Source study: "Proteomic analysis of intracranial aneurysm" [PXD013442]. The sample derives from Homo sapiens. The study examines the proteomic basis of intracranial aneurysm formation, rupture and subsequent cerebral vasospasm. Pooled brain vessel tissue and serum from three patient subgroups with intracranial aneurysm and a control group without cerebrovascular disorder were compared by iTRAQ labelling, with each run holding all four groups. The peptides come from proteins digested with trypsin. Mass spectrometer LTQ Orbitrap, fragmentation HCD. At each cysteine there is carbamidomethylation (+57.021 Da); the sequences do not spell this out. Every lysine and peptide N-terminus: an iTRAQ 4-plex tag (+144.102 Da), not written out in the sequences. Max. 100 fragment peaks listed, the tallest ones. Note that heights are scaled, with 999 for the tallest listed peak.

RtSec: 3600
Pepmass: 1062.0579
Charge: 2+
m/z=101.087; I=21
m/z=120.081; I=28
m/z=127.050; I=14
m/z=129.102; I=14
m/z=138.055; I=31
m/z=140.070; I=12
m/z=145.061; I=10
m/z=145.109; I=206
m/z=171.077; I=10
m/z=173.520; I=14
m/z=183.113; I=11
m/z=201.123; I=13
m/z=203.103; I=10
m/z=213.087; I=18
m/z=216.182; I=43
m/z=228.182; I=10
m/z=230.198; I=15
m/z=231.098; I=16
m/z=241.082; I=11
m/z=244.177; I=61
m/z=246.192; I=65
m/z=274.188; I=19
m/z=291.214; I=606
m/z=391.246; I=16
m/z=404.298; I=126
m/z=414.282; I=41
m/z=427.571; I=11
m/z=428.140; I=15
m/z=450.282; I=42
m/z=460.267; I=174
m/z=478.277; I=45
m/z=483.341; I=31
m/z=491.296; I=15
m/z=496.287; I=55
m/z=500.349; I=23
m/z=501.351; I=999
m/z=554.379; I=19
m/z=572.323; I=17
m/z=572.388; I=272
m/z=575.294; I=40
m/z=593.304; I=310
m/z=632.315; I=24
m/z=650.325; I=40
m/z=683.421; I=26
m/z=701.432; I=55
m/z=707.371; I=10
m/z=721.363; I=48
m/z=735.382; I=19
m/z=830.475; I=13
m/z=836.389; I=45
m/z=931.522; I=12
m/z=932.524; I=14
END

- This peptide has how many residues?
  Its length is 18 residues.

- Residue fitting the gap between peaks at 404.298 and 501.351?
  gap=97.053; residue=proline (P); residue mass=97.053

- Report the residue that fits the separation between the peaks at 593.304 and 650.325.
  Between the peaks lies a gap of 57.021, matching glycine (G), for which the residue mass is 57.021.

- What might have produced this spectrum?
  VFSN[Deamidated]GADLSGVTEEAPLK
Probability correct: 99%

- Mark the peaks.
  120.081 [immonium F] | 127.050 [internal SG-H2O] | 145.061 [internal SG] | 145.109 [tag ion] | 183.113 [internal LS-H2O] | 201.123 [internal LS] | 203.103 [internal TE-CO] | 213.087 [internal TE-H2O] | 216.182 [a1] | 231.098 [internal TE] | 244.177 [b1] | 274.188 [y1-NH3] | 291.214 [y1] | 391.246 [b2] | 404.298 [y2] | 450.282 [a3] | 460.267 [b3-H2O] | 478.277 [b3] | 483.341 [y3-H2O] | 501.351 [y3] | 554.379 [y4-H2O] | 572.388 [y4] | 575.294 [b4-H2O] | 593.304 [b4] | 632.315 [b5-H2O] | 650.325 [b5] | 683.421 [y5-H2O] | 701.432 [y5] | 721.363 [b6] | 830.475 [y6] | 836.389 [b7] | 931.522 [y7] | 932.524 [y7 13C]

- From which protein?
  Alpha-1-antitrypsin (SERPINA1, P01009), residues 335 to 352.

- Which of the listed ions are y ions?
  y1, y2, y3, y4, y5, y6 and y7.